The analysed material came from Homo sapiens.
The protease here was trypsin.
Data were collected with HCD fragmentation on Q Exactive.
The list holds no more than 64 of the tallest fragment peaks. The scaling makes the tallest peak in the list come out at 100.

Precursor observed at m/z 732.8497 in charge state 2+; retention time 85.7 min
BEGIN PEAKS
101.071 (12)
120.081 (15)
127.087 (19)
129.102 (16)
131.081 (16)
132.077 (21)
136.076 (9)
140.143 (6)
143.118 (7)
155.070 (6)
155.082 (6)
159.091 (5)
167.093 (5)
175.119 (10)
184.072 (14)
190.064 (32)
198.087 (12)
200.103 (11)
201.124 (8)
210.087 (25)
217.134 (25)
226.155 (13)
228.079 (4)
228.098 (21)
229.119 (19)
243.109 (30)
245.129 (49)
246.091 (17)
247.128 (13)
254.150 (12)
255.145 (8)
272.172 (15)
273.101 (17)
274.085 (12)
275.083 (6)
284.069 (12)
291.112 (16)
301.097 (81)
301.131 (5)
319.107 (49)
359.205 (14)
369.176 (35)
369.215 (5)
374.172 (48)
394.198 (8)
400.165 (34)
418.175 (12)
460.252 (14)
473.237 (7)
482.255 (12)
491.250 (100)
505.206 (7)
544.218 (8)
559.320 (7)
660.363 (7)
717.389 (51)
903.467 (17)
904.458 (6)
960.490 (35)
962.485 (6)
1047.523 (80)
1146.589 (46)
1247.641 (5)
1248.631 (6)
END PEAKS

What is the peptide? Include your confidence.
[Carbamidomethyl]-C[Carbamidomethyl]TVSGWGTVTSPR
Confidence in the match: 0.90
Other possibilities: none found

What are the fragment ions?
159.091 = W immonium, 175.119 = y1, 190.064 = a1, 201.124 = int. TV, 255.145 = y2-NH3, 272.172 = y2, 291.112 = a2, 301.097 = b2-H2O, 301.131 = int. GWG, 319.107 = b2, 359.205 = y3, 400.165 = b3-H2O, 418.175 = b3, 460.252 = y4, 505.206 = b4, 544.218 = b5-H2O, 559.320 = y5, 660.363 = y6, 717.389 = y7, 903.467 = y8, 960.490 = y9, 1047.523 = y10, 1146.589 = y11, 1247.641 = y12